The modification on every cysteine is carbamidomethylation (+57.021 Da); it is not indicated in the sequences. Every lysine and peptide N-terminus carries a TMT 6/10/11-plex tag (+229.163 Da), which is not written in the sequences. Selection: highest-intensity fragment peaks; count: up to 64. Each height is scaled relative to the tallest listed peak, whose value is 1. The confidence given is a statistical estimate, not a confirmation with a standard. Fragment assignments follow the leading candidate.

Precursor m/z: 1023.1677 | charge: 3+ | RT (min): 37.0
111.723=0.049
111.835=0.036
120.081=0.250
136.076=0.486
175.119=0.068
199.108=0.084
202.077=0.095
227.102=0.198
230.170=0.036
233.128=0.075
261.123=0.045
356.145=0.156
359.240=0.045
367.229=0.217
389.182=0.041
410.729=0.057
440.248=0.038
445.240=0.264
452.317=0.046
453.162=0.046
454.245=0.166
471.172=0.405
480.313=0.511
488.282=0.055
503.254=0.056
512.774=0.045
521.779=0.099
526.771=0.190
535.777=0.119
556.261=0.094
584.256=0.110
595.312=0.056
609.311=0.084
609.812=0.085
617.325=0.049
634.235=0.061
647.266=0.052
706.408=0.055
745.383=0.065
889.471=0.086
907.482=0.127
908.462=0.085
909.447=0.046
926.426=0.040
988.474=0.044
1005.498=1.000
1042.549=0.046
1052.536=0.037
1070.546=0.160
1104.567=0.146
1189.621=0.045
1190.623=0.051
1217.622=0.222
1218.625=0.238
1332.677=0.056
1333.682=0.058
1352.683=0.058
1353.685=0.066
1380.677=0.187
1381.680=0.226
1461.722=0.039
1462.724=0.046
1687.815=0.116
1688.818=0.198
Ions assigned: {"Imm-F": 120.081, "Imm-Y": 136.076, "y1": 175.119, "PE-CO internal": 199.108, "PE internal": 227.102, "tag ion": 230.170, "YP-CO internal": 233.128, "YP internal": 261.123, "PEE internal": 356.145, "y3": 359.240, "b1": 367.229, "PYQ internal": 389.182, "b6++": 410.729, "b7-H2O++": 445.240, "a2": 452.317, "b7++": 454.245, "PEED internal": 471.172, "b2": 480.313, "y4": 488.282, "y8++": 503.254, "b8-H2O++": 526.771, "b8++": 535.777, "PEEDL internal": 584.256, "b9++": 609.311, "b9++ iso1": 609.812, "y5": 617.325, "PYQEE internal": 647.266, "b4": 706.408, "y6": 745.383, "b7-H2O": 889.471, "b7": 907.482, "y8-NH3": 988.474, "y8": 1005.498, "a8": 1042.549, "b8-H2O": 1052.536, "b8": 1070.546, "y9": 1104.567, "a9": 1189.621, "a9 iso1": 1190.623, "b9": 1217.622, "b9 iso1": 1218.625, "y11": 1332.677, "y11 iso1": 1333.682, "a10": 1352.683, "a10 iso1": 1353.685, "b10": 1380.677, "b10 iso1": 1381.680, "y12": 1461.722, "y12 iso1": 1462.724, "y14": 1687.815, "y14 iso1": 1688.818}
Likeliest peptide: HIPEGGSYFYPEEDLVPYQEEIAR [very strong, 99%]
Modified residues: only the fixed ones
Calculated monoisotopic mass: 3066.4814 Da
Bonds covered: 17 of 23
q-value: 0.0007
Protein match: Erythromycin biosynthesis protein CIII-like C-terminal domain-containing protein (EU348_06900, A0A411DKM4)
Location: 444-467
Observed mass: 3066.481 Da
Order not fixed by the main ion series: P3-E4, P11-E12, D14-L15, P17-Y18, I22-A23

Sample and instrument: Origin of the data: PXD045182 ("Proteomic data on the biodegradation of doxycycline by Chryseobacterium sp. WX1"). The biological material was derived from Chryseobacterium sp. P567. The sample: strain: WX1; material: cells; time: 24 h; medium: doxycycline degradation medium. Cleaved with trypsin. The measurements used Orbitrap Exploris 480 as the mass spectrometer and HCD for fragmentation.